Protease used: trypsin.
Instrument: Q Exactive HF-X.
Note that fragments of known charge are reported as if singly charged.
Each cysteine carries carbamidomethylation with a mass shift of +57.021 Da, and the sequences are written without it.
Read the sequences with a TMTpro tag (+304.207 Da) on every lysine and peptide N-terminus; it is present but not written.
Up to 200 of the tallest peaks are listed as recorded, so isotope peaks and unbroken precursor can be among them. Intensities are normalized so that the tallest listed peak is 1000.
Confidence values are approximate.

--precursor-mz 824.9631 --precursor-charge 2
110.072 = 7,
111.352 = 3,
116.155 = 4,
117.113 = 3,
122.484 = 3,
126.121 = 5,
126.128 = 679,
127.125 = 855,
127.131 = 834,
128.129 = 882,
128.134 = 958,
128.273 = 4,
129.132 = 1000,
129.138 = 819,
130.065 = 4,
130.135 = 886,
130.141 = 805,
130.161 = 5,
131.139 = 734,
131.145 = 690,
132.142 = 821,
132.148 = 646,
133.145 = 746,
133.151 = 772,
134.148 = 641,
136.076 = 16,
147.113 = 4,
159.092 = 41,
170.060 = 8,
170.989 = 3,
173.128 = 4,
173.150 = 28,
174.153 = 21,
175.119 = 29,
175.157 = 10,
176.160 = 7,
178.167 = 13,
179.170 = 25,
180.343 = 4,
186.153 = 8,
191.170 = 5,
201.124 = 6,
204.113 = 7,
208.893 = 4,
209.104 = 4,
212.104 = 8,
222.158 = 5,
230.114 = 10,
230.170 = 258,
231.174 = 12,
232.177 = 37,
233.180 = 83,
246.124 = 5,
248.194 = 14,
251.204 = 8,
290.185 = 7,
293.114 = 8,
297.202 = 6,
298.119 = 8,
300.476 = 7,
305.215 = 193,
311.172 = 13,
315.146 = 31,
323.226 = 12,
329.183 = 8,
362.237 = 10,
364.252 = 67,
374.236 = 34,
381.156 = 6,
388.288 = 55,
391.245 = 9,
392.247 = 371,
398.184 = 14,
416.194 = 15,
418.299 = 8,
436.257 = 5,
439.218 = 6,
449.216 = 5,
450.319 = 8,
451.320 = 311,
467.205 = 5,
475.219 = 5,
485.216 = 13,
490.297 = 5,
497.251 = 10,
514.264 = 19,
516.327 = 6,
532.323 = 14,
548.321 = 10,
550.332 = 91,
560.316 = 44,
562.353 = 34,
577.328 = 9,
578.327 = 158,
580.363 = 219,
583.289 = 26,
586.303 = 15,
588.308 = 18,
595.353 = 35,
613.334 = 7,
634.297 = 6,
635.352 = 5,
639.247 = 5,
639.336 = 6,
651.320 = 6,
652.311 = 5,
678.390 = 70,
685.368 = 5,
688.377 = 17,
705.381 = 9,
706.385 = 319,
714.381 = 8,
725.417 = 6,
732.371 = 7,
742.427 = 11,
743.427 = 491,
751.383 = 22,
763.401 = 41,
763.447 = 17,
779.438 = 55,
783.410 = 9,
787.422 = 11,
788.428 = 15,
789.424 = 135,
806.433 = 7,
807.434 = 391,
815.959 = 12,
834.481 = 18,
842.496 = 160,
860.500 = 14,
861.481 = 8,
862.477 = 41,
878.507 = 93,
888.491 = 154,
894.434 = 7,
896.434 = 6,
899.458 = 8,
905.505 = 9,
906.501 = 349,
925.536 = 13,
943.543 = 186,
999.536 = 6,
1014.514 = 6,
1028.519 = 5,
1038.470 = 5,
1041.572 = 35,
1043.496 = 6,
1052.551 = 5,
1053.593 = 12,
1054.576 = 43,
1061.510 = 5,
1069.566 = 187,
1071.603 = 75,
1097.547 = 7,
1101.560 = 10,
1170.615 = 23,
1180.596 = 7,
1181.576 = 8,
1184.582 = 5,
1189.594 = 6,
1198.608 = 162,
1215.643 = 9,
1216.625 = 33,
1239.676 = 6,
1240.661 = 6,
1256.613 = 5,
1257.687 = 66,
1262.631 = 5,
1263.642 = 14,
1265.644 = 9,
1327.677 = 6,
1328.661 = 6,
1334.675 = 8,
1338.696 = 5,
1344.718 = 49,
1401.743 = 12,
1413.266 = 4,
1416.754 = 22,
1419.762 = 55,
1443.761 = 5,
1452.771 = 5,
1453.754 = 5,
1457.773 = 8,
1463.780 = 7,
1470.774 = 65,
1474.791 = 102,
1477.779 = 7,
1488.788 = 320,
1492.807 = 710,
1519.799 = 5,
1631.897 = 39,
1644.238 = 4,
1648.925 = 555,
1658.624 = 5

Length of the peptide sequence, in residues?
It contains 8 residues.

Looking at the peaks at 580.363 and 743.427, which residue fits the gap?
The two peaks differ by 163.064; this matches tyrosine (Y), residue mass 163.063.

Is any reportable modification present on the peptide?
No reportable modification.

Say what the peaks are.
451.320 is y1 +K | 580.363 is y2 +E | 743.427 is y3 +Y | 842.496 is y4 +V | 943.543 is y5 +T | 1071.603 is y6 +Q | 1257.687 is y7 +W | 392.247 is b1 +S | 578.327 is b2 +W | 706.385 is b3 +Q | 807.434 is b4 +T | 906.501 is b5 +V | 1069.566 is b6 +Y | 1198.608 is b7 +E | 562.353 is y2-H2O | 725.417 is y3-H2O | 925.536 is y5-H2O | 1053.593 is y6-H2O | 1054.576 is y6-NH3 | 1239.676 is y7-H2O | 1240.661 is y7-NH3 | 560.316 is b2-H2O | 688.377 is b3-H2O | 789.424 is b4-H2O | 888.491 is b5-H2O | 1180.596 is b7-H2O | 1181.576 is b7-NH3 | 364.252 is a1 | 550.332 is a2 | 678.390 is a3 | 779.438 is a4 | 878.507 is a5 | 1041.572 is a6 | 1170.615 is a7 | 815.959 is precursor-H2O^2 | 1648.925 is precursor | 173.128 is int TV-CO | 201.124 is int TV | 212.104 is int QT-H2O | 230.114 is int QT | 293.114 is int YE | 311.172 is int QTV-H2O | 315.146 is int WQ | 329.183 is int QTV | 398.184 is int WQT-H2O | 416.194 is int WQT | 136.076 is imm(Y) | 159.092 is imm(W) | 305.215 is whole tag | 126.121 is tag reporter | 126.128 is tag reporter | 127.125 is tag reporter | 127.131 is tag reporter | 128.129 is tag reporter | 128.134 is tag reporter | 129.132 is tag reporter | 129.138 is tag reporter | 130.135 is tag reporter | 130.141 is tag reporter | 131.139 is tag reporter | 131.145 is tag reporter | 132.142 is tag reporter | 132.148 is tag reporter | 133.145 is tag reporter | 133.151 is tag reporter | 134.148 is tag reporter

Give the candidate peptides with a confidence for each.
SWQTVYEK
ID confidence: 99%

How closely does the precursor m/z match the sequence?
Error in ppm: -0.1 (calculated m/z 824.9632).

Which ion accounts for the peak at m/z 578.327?
You are looking at b2 at m/z 578.327, which corresponds to the first 2 residues (SW), charge 1+.

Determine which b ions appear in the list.
b1, b2, b3, b4, b5, b6 and b7.